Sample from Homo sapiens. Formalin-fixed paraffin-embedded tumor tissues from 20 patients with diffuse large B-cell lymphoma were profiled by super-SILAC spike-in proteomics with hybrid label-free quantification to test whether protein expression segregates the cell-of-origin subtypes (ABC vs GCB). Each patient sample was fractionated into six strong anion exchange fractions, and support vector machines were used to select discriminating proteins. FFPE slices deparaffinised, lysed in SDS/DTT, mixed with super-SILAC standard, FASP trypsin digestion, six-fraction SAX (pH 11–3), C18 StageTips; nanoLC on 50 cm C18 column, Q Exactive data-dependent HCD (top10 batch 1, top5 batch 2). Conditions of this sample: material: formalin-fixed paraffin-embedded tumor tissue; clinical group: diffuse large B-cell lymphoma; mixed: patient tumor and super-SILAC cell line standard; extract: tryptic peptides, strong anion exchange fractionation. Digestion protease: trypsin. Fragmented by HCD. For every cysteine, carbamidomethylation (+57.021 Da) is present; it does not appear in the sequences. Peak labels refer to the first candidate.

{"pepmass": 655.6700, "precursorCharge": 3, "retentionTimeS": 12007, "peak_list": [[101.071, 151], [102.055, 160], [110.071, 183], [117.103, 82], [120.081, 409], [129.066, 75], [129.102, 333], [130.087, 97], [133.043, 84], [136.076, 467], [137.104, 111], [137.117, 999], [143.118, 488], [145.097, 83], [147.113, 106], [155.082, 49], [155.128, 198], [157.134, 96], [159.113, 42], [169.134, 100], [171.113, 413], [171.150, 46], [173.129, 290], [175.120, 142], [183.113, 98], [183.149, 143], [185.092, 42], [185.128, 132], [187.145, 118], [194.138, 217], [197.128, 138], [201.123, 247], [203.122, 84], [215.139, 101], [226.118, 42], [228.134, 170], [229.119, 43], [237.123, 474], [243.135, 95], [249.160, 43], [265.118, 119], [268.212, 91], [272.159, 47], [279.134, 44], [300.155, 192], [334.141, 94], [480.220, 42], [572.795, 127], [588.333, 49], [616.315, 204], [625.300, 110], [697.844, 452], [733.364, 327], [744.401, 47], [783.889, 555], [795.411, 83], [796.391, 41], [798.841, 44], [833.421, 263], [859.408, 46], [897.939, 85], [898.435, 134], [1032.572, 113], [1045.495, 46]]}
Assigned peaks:
y(1)+ +R 175.120
y(4)+ +RAW 588.333
y(10)++ 572.795
y(11)++ +S 616.315
y(12)++ +Y 697.844
y(13)++ +A 733.364
y(14)++ +T 783.889
y(15)++ +V 833.421
y(16)++ +E 897.939
b(2)+ +GL 171.113
b(3)+ +E 300.155
y(7)-H2O+ 859.408
a(2)+ 143.118
a(3)+ 272.159
immonium E 102.055
immonium Y 136.076
y(16)++ isotope 898.435
Plausible peptides:
  GLEVTAYSPLGSSDRAWR [0.99]
Modifications: none | Theoretical neutral mass: 1963.9752 Da | Precursor mass error: +6.6 ppm | Intensity explained: 39% | Bond coverage: 9 of 17 | Source protein: Aldo-keto reductase family 1 member A1 (AKR1A1, P14550) | Position in protein: 204-221 | Measured neutral mass: 1963.988 Da